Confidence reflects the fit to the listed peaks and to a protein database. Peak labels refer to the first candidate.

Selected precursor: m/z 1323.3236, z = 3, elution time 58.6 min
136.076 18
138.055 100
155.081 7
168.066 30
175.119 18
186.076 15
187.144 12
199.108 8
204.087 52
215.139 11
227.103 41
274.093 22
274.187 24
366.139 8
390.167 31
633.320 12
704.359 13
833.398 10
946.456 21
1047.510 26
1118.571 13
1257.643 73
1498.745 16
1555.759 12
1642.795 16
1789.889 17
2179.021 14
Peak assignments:
1257.643  y12
227.103  int PE
390.167  int PEY
1047.510  y10
274.187  y2
946.456  y9
175.119  y1
136.076  immonium Y
1642.795  y17
1498.745  y15
2179.021  y21
704.359  y6
187.144  a2
633.320  y5
1555.759  y16
215.139  b2
199.108  int TP
155.081  int GP
Best candidate: TLENLTPDTKYEVSVVPEYFSGPGSPLTGNAATEEVR (probable, 90%)
Share of listed intensity explained: 58% | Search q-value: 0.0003 | Species: Equus caballus | Neutral mass: 3966.949 Da

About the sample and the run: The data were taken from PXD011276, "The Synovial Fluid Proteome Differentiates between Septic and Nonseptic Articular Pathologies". The biological material was derived from Equus caballus. The sample: material: synovial fluid; health: osteoarthritis; extract: ProteoMiner low-abundance protein enrichment, on-bead tryptic digest. enzyme=trypsin. Spectra were acquired on Q Exactive.